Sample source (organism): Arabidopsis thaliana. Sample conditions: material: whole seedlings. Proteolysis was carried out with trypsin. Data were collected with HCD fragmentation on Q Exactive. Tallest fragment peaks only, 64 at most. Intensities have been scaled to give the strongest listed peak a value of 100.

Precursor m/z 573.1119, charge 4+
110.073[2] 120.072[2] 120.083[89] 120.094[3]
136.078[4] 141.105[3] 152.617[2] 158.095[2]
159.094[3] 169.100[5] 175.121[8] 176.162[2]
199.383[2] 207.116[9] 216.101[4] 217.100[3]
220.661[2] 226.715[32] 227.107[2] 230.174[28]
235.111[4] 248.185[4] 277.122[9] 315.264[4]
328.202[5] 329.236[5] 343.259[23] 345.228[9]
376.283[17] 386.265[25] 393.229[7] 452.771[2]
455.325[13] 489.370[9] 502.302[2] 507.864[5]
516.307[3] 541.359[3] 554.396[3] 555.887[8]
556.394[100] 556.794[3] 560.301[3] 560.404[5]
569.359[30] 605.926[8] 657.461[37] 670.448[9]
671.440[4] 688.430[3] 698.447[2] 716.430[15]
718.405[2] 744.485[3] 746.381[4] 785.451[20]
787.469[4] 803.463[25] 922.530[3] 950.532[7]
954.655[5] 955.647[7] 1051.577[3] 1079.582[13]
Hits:
1. (tmt)-LPEFSFEVPK(tmt)PAIK(tmt)	0.99
Mods: a TMT 6/10/11-plex tag on the N-terminus, a TMT 6/10/11-plex tag on K10 and a TMT 6/10/11-plex tag on K14
Bonds covered: 12 of 13
Interpreted peaks:
120.083 imm(F)
141.105 int PA-CO
169.100 int PA
207.116 int FS-CO
217.100 int FS-H2O
227.107 int PE
230.174 whole tag
235.111 int FS
277.122 int EF
315.264 a1
329.236 y4 2+
343.259 b1
376.283 y1
455.325 int PK(tmt)
489.370 y2
507.864 y5 2+
541.359 a3
554.396 int VPK(tmt)
556.394 y6 2+
560.404 y3
569.359 b3
605.926 y7 2+
657.461 y4
670.448 y8 2+
688.430 a4
716.430 b4
785.451 b5-H2O
803.463 b5
922.530 a6
950.532 b6
1051.577 a7
1079.582 b7